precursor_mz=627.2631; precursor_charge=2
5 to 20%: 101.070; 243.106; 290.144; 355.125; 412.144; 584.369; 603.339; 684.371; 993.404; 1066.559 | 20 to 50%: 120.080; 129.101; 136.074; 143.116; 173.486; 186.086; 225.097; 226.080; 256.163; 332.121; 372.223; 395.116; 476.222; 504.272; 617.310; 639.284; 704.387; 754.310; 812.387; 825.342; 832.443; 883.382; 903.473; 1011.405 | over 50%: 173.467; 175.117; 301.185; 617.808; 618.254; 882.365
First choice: QNEGADYWDR 99%
PTMs: none | Elemental formula: C53H72N16O20 | Monoisotopic mass: 1252.5109 Da | Precursor mass error: +0.6 ppm | Matched intensity: 42%
Marked peaks:
mz,ion
101.070,a1
136.074,imm. Y
175.117,y1
225.097,b2-H2O
226.080,b2-NH3
243.106,b2
290.144,y2
355.125,b3-NH3
412.144,b4-NH3
476.222,y3
618.254,p-H2O 2+
639.284,y4
754.310,y5
825.342,y6
882.365,y7
993.404,y8-H2O
1011.405,y8
Apparently also in the isolation window: QGYAQTVSLER/2 at m/z 626.32, with b2 186.086, y4 504.272, y5 603.339, y6 704.387, y7 832.443

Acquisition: The sample was sourced from Labeo rohita. Conditions of this sample: material: intestine tissue; treatment: vehicle (PBS injection); time: 48 hours post infection. Digestion enzyme: trypsin. Fragmentation was carried out by HCD, with Orbitrap Fusion as the instrument.